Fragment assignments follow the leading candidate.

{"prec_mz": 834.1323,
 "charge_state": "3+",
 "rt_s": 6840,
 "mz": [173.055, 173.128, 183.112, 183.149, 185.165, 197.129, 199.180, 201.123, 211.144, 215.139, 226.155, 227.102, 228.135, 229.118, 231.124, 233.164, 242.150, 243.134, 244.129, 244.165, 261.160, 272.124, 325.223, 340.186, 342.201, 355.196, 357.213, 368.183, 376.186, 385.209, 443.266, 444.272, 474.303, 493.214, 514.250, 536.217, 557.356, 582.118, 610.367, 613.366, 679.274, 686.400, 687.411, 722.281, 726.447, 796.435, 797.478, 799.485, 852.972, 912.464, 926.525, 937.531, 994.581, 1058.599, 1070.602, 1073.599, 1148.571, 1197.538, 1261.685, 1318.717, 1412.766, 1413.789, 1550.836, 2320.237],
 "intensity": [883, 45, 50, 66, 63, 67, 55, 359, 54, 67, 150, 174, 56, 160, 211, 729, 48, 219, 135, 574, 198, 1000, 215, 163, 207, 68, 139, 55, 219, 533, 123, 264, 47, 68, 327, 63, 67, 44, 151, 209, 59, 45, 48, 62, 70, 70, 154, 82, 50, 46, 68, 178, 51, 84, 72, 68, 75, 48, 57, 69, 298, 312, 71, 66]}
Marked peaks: 272.124 is b2 | 173.055 is b1 | 233.164 is LF-28 internal | 244.165 is y2 | 385.209 is b3 | 514.250 is b4 | 1412.766 is y13 | 243.134 is IE internal | 325.223 is PVK internal | 613.366 is y6 | 342.201 is VIE internal | 261.160 is LF internal | 937.531 is y17^2 | 227.102 is PE internal | 340.186 is ELP internal | 797.478 is y8 | 226.155 is y2-18 | 357.213 is a3 | 244.129 is a2 | 443.266 is y4 | 1058.599 is y19^2 | 1070.602 is b9-18 | 726.447 is y7 | 1073.599 is y10 | 355.196 is y3-17 | 926.525 is y9 | 197.129 is PV internal | 215.139 is IE-28 internal | 183.149 is LP-28 internal | 211.144 is LP internal | 242.150 is ALG internal
Hits:
1. [+43.0058]-EVIELPVKHPELFEALGIAQPK (very strong, 99%)
PTMs: carbamylation on the N-terminus | Monoisotopic mass: 2499.3737 Da | Precursor mass error: +0.5 ppm | Order not fixed by the main ion series: P6-H9, P10-L12, G17-I18, A19-Q20, P21-K22

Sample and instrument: organism=Homo sapiens. Experimental condition: material: cultured cells; fraction: HILIC fraction 12. Protein digestion was performed with trypsin. Spectra were acquired by HCD fragmentation.